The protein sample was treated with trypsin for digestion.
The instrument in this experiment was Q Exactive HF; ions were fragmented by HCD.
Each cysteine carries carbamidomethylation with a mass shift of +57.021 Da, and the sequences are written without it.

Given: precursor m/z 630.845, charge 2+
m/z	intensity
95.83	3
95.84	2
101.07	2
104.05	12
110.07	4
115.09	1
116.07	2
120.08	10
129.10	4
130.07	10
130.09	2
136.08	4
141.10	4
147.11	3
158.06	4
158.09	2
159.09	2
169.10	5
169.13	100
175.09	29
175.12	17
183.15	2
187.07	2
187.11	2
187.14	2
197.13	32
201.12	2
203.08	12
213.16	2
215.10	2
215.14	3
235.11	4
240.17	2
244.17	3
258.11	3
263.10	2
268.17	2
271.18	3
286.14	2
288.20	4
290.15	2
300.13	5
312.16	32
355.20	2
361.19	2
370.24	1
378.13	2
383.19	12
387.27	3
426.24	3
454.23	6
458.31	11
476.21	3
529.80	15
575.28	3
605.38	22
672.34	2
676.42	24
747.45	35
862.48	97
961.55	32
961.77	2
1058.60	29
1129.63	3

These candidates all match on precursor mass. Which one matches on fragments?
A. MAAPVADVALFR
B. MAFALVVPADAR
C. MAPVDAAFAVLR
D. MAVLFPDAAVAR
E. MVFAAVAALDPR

C, that is, MAPVDAAFAVLR. Per candidate, the matched b and y ions number 6 for A, 6 for B, 14 for C, 5 for D and 2 for E.

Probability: 0.99
Peak assignments:
104.05,imm M
120.08,imm F
158.09,y(1)-NH3
169.13,int(PV-CO)
175.09,a(2)
175.12,y(1)
187.07,int(DA)
187.11,int(VD-CO)
197.13,int(PV)
203.08,b(2)
213.16,int(VL)
215.10,int(VD)
258.11,int(DAA)
268.17,int(APV)
271.18,y(2)-NH3
286.14,int(VDA)
288.20,y(2)
290.15,int(AAF)
300.13,b(3)
312.16,int(PVD)
361.19,int(AAFA)
370.24,y(3)-NH3
383.19,int(APVD)
387.27,y(3)
454.23,int(PVDAA)
458.31,y(4)
529.80,y(10)^2
605.38,y(5)
676.42,y(6)
747.45,y(7)
862.48,y(8)
961.55,y(9)
1058.60,y(10)
1129.63,y(11)